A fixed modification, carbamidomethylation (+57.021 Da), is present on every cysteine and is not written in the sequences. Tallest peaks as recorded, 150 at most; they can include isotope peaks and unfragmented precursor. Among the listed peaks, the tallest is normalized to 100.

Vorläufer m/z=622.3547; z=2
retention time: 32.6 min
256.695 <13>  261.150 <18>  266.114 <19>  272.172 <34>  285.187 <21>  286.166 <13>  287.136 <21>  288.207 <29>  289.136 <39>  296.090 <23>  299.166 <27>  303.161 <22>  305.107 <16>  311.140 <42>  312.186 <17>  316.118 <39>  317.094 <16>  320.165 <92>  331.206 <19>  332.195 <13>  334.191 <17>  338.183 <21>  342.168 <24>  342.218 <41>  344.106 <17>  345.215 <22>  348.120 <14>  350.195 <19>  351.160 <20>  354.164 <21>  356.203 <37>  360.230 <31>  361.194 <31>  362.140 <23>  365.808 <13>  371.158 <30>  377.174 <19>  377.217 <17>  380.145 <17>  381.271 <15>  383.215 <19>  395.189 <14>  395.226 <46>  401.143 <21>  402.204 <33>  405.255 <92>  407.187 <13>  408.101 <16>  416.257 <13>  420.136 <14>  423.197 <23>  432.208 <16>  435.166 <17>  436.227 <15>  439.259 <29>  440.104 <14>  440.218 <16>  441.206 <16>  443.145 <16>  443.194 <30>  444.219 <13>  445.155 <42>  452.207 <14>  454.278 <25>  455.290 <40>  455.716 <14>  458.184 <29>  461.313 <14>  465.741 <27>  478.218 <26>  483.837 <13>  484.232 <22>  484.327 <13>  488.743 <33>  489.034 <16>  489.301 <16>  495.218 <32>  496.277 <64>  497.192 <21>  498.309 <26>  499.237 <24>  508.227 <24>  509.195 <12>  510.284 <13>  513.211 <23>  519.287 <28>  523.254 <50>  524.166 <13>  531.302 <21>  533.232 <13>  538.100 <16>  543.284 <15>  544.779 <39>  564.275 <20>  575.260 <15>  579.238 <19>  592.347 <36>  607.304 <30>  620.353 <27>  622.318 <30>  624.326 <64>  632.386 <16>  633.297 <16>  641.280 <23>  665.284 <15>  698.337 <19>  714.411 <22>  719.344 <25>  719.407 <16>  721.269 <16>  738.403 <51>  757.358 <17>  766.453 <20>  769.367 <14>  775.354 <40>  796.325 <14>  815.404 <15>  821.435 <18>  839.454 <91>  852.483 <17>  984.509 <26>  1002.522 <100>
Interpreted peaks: 1002.52: y8, 405.26: b3, 839.45: y7, 496.28: y4, 738.40: y6, 395.23: y3, 361.19: y6-NH3 2+, 607.30: y5-H2O, 984.51: y8-H2O, 821.44: y7-H2O, 377.22: y3-H2O
Proposed sequence: IKYTIETFTK
Confidence: almost certain, 98%
Mods: none
Calculated monoisotopic mass: 1242.6860 Da
Explained intensity: 18%
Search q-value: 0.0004
Species: Hordeum vulgare

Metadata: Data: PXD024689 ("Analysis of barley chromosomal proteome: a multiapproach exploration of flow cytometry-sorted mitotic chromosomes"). The sample was prepared from Hordeum vulgare. The sample: strain: Morex. The digest was prepared with trypsin. MS used: maXis.